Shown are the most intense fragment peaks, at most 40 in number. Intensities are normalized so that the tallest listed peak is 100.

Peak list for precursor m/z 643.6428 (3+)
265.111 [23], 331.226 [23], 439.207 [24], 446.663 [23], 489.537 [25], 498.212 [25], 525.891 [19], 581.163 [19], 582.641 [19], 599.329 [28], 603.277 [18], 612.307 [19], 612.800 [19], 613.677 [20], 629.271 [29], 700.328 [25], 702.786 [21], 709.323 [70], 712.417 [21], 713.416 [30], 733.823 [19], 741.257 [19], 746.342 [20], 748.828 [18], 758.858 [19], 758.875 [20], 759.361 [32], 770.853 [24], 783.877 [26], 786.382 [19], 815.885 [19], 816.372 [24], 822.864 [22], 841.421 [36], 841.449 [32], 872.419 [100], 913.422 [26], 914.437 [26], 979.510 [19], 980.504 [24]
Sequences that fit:
1) NALNVEM(+15.99)YHEIMHALK [90%]
Formula: C84H133N23O25S2
Calculated mass: 1927.9284 Da
Mass error: -11.3 ppm
Intensity explained: 32%
Bond coverage: 8 of 15
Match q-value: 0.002
Measured neutral mass: 1927.907 Da
Peaks accounted for: 872.419 y14^2, 709.323 y11^2, 841.449 y7, 599.329 y5, 700.328 y11-18^2, 331.226 y3, 712.417 y6, 758.875 y12^2, 815.885 y13^2

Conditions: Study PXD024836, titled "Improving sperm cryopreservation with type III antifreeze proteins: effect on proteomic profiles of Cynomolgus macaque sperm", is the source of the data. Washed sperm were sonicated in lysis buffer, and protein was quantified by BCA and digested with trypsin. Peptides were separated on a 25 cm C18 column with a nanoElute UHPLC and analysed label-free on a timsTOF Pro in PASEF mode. Proteins were proteolysed with trypsin. Mass spectrometer used: timsTOF Pro.